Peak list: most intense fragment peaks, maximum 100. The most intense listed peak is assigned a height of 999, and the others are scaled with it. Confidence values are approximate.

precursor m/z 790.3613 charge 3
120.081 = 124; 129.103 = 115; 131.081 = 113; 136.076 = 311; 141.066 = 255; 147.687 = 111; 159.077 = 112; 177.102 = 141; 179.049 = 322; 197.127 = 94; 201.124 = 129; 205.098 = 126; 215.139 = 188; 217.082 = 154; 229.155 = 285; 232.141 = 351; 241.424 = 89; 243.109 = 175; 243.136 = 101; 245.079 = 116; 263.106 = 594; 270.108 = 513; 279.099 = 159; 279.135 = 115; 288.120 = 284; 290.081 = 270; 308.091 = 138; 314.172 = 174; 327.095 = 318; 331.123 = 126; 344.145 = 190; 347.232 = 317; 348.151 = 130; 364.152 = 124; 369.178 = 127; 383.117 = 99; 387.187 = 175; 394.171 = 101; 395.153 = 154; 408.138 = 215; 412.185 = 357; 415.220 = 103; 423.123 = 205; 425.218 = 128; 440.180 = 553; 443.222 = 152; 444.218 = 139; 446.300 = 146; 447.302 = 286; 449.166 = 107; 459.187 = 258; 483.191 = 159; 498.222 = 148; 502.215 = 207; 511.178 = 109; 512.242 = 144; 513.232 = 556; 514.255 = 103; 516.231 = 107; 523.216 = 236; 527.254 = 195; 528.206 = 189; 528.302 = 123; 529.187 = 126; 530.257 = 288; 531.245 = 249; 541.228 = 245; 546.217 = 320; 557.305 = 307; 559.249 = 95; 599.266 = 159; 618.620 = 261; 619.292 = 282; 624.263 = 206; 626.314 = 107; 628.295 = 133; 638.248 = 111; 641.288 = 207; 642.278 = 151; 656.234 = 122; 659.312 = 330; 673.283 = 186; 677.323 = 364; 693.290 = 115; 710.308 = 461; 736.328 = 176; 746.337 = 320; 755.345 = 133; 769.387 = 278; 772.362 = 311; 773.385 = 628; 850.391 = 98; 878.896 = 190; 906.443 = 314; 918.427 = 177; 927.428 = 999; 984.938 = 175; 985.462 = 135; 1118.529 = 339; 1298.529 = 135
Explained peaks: 131.08 a2, 141.07 b2-H2O, 159.08 b2, 232.14 y2, 270.11 b3-H2O, 288.12 b3, 369.18 int DPGV, 387.19 int GVET, 444.22 y4, 498.22 b5-H2O, 516.23 b5, 557.31 y5, 599.27 int PGVETD, 619.29 y11-H2O++, 628.30 y11++, 736.33 y13++, 850.39 y15++, 878.90 y16++, 906.44 y8, 918.43 y17-H2O++, 927.43 y17++, 984.94 y18++, 1118.53 y10
Best candidate: GTELDPGVETDHPDHPDIPDGR
How sure: 99%
Alternatives: n/a
PTMs: none
Elemental formula: C99H149N29O39
Error: +2.2 ppm
Matched intensity: 26%
Backbone bonds with an ion: 13 of 21
Source protein: Caspase-3a isoform X1 (casp3a, A0AC58JMR0)
Location: 168-189
Species: Danio rerio
Observed mass: 2368.062 Da

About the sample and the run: Material from Danio rerio was analysed. Sample conditions: material: gut; genotype: wild type. Protein digestion was performed with trypsin. MS/MS on Orbitrap Exploris 480, fragmentation by HCD.